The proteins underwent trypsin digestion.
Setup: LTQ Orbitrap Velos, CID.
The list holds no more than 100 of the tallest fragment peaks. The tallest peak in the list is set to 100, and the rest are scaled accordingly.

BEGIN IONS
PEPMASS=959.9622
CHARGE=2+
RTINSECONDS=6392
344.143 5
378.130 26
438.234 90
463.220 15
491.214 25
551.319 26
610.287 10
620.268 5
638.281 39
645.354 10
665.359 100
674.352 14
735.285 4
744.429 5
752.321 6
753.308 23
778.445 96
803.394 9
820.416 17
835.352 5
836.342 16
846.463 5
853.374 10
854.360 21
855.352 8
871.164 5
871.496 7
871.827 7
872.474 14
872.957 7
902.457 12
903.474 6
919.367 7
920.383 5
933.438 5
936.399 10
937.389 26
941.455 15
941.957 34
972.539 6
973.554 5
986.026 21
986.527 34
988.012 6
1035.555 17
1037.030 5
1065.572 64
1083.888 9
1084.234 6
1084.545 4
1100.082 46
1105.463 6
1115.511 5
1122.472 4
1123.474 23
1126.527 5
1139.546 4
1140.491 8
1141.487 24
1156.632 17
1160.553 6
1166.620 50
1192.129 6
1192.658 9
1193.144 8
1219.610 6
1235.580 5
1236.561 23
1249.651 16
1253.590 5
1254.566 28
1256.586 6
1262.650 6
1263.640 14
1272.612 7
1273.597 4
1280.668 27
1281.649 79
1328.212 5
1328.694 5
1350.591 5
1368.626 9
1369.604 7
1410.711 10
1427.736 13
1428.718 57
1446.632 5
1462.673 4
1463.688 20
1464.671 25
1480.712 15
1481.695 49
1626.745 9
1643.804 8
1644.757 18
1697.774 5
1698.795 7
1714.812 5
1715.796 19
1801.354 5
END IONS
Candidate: FN(+0.98)DLFN(+0.98)TTWLNIYAGK (prob. 0.95)
Backbone bonds with an ion: 11 of 15
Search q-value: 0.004
Measured neutral mass: 1917.910 Da
Ions assigned: 344.143 [int. N(+0.98)DL], 378.130 [b3], 438.234 [y4], 463.220 [a4], 491.214 [b4], 551.319 [y5], 610.287 [a5], 620.268 [b5-H2O], 638.281 [b5], 665.359 [y6], 753.308 [b6], 778.445 [y7], 836.342 [b7-H2O], 854.360 [b7], 937.389 [b8-H2O], 1065.572 [y9], 1123.474 [b9-H2O], 1141.487 [b9], 1166.620 [y10], 1236.561 [b10-H2O], 1254.566 [b10], 1263.640 [y11-H2O], 1281.649 [y11], 1350.591 [b11-H2O], 1410.711 [y12-H2O], 1428.718 [y12], 1463.688 [b12-H2O], 1464.671 [b12-NH3], 1481.695 [b12], 1626.745 [b13-H2O], 1644.757 [b13], 1697.774 [b14-H2O], 1715.796 [b14]